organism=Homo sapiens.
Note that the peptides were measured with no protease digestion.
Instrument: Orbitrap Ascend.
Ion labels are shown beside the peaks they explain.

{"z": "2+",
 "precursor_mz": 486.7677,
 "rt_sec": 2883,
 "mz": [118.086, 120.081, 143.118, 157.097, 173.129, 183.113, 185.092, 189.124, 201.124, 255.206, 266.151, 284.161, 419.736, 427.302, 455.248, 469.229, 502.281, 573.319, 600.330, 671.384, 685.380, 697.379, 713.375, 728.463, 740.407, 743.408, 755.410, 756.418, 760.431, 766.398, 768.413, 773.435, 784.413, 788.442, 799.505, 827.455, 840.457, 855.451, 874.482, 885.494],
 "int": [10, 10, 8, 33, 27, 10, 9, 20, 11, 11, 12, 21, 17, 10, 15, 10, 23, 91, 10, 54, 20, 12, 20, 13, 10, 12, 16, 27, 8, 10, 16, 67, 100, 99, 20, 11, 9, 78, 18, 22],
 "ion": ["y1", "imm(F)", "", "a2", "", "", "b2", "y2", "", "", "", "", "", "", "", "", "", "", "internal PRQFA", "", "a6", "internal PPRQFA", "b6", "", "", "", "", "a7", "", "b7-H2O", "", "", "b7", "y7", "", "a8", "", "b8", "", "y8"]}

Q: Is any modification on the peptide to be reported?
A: No modification to report.

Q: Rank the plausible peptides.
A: SPPRQFAAV
Posterior probability: 99%
Also possible: -

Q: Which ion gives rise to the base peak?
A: m/z 784.413 is labelled b7, which refers to the first 7 residues (SPPRQFA), charge 1+.